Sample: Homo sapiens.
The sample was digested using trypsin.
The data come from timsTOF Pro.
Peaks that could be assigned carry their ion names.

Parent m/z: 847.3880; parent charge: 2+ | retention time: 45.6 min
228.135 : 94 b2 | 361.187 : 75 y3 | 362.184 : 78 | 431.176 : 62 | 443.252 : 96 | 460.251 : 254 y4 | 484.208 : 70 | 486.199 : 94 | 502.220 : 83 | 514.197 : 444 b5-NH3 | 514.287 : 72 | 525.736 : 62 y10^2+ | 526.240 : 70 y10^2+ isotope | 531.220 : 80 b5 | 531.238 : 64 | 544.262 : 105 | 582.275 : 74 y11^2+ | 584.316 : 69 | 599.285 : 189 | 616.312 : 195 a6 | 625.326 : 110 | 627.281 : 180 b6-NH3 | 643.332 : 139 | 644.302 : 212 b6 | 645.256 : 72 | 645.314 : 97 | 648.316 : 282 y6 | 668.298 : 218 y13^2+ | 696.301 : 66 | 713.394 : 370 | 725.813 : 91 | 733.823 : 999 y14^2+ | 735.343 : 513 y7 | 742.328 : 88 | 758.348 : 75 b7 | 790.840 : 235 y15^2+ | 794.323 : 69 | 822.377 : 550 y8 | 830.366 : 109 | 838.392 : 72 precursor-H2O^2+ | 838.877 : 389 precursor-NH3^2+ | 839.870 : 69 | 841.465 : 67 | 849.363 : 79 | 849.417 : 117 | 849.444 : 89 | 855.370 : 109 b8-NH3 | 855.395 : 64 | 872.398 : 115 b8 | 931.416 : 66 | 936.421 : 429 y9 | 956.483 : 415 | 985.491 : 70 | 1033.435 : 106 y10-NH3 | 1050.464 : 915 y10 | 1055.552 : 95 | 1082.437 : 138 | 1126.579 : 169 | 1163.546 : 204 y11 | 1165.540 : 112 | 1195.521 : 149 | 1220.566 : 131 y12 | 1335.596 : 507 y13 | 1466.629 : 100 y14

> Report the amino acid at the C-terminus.
R = arginine.

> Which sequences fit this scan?
INMN[Deamidated]GINNSSGMVDAR (very strong, 99%)

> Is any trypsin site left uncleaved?
No missed sites.

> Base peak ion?
The annotation at m/z 733.823 is y14^2+, which stands for the last 14 residues (MNGINNSSGMVDAR), charge 2+.